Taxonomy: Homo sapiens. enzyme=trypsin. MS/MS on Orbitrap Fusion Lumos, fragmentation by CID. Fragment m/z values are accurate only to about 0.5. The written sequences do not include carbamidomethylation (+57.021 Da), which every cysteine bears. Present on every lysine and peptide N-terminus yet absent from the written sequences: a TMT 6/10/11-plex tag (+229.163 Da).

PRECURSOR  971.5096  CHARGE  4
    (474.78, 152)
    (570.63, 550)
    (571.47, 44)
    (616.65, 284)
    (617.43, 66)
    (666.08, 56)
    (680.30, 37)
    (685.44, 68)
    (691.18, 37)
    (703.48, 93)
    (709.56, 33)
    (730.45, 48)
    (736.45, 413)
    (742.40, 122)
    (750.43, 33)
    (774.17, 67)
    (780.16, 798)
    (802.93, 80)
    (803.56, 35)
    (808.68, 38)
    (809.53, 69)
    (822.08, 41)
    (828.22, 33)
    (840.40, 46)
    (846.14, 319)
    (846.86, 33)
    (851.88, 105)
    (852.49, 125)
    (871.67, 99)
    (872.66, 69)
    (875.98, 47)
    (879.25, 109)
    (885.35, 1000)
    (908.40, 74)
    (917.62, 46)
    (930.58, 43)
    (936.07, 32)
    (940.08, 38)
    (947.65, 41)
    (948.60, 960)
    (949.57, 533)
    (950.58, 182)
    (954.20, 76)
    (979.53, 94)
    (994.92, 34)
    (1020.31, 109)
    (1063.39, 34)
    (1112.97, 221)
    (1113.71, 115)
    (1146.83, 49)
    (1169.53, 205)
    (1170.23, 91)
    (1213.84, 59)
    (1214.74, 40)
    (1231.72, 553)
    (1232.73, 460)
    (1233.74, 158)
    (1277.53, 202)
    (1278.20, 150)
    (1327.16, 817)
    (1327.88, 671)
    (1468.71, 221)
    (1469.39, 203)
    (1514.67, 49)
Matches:
  VSGPDPKPGSNCSPAQSVLSEVPSVPTN(+0.98)GMAK (prob. 85%)
  another sequence or form (prob. 15%)
PTMs: deamidation on N28; Formula: C158[13C]12H279N40[15N]3O55S2; Theoretical neutral mass: 3882.0112 Da; Explained intensity: 49%; Cleavages seen: 11 of 31; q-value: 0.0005; Source protein: Ubiquitin-like modifier-activating enzyme 1 (UBA1, P22314); Position in protein: 12-43; Taxon: Homo sapiens; Measured neutral mass: 3882.009 Da; Order not fixed by the main ion series: V1-D5, P6-S10, N11-C12, P14-V18, P23-V25, P26-T27, N28-K32
Identified fragments: [(750.43, "y5"), (948.60, "y7"), (474.78, "y7++"), (1231.72, "y10"), (616.65, "y10++"), (666.08, "y11++"), (730.45, "y12++"), (774.17, "y13++"), (685.44, "b5"), (691.18, "b10++"), (828.22, "b12++"), (871.67, "b13++"), (1112.97, "b18++"), (1169.53, "b19++"), (1277.53, "b21++"), (1327.16, "b22++"), (1468.71, "b25++"), (930.58, "y7-H2O"), (1213.84, "y10-H2O"), (570.63, "b7++ or b4"), (949.57, "y7 iso1"), (1232.73, "y10 iso1")]